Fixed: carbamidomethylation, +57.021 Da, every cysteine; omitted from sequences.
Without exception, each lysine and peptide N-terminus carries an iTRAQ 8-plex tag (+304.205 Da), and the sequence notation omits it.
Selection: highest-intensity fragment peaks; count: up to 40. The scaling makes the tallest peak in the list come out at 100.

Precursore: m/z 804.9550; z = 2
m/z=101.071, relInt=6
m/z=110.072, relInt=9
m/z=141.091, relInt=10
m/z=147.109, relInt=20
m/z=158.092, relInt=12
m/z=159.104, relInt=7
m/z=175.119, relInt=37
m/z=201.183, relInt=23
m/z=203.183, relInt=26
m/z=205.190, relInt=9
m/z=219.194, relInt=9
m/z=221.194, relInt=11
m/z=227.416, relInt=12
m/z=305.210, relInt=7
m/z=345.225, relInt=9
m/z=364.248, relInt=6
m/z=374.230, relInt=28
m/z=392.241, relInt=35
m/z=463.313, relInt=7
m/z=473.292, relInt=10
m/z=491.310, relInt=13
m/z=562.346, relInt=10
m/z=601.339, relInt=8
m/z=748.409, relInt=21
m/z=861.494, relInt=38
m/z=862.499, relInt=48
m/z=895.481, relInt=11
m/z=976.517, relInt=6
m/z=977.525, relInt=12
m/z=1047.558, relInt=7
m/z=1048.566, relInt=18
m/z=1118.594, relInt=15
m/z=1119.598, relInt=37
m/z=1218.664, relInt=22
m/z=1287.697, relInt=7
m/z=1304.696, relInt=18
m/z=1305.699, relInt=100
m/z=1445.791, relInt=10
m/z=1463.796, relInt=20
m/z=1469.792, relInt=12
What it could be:
1) SVAADFIQQGIR (prob. 0.99)
Mods: only the fixed ones | Formula: C64[13C]7H117N20[15N]O21 | Precursor error: +1.0 ppm | Observed mass: 1607.895 Da
Assignments: 101.07 is imm. Q | 158.09 is y1-17 | 175.12 is y1 | 305.21 is whole tag | 345.23 is y3 | 364.25 is a1 | 392.24 is b1 | 463.31 is a2 | 491.31 is b2 | 562.35 is b3 | 601.34 is y5 | 748.41 is b5 | 861.49 is y7 | 895.48 is b6 | 976.52 is y8 | 1047.56 is y9 | 1118.59 is y10 | 1119.60 is b8-17 | 1304.70 is b10-17

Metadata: The biological material was derived from Capra hircus. Sample conditions: strain: Anhui white goat; material: ovary; itraq mix: prepubertal and pubertal ovaries. Digestion: trypsin. Recorded on Q Exactive HF.